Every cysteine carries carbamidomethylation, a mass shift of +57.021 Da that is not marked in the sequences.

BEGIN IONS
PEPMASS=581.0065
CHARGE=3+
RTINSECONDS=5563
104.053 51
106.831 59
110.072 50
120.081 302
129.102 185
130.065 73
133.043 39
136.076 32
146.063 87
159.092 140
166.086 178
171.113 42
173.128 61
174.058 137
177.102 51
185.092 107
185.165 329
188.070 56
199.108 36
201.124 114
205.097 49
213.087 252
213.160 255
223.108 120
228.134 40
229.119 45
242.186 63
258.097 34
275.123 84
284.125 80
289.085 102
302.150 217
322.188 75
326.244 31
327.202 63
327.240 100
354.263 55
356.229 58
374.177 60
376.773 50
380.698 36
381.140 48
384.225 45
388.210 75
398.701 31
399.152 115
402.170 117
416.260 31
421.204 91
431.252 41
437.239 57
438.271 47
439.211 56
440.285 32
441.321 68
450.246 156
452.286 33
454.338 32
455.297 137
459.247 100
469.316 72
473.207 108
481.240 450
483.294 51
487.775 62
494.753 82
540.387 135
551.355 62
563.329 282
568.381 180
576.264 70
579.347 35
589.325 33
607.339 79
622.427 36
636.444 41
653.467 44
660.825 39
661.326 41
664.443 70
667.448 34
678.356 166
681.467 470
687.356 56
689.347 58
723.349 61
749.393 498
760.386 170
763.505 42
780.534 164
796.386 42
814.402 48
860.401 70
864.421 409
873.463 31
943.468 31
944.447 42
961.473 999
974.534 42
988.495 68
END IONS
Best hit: LVIKNLVPDADIQRF
Match probability: 99%
Alternative assignments: none found
Modified residues: none
Chemical formula: C80H133N21O22
Calculated mass: 1739.9934 Da
Error: +2.4 ppm
Cleavages seen: 13 of 14
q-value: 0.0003
From protein: Phytanoyl-CoA dioxygenase, peroxisomal (PHYH, O14832)
Species: Homo sapiens
Order not fixed by the main ion series: L1-V2
Fragment annotation: 120.081 F immonium | 166.086 y1+ | 185.092 internal PD-CO | 185.165 a2+ | 201.124 internal DI-CO | 213.087 internal PD | 213.160 b2+ | 228.134 internal NL | 229.119 internal DI | 242.186 internal IK | 284.125 internal PDA | 322.188 y2+ | 326.244 b3+ | 327.202 internal NLV | 356.229 internal IKN | 399.152 internal PDAD | 450.246 y3+ | 454.338 b4+ | 455.297 internal VIKN | 469.316 internal IKNL | 481.240 y8++ | 540.387 a5+ | 551.355 b5-NH3+ | 563.329 y4+ | 568.381 b5+ | 653.467 a6+ | 661.326 y5-NH3+ | 664.443 b6-NH3+ | 678.356 y5+ | 681.467 b6+ | 749.393 y6+ | 763.505 b7-NH3+ | 780.534 b7+ | 864.421 y7+ | 943.468 y8-H2O+ | 944.447 y8-NH3+ | 961.473 y8+

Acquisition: The analysed material came from Homo sapiens. Sample details: material: prefrontal cortex, sarkosyl-insoluble filament extract; clinical group: FTLD-TDP type C; extract: sarkosyl-insoluble, chymotrypsin digest; fraction: 3. The enzyme used for digestion was chymotrypsin. Measured on Q Exactive Plus (HCD).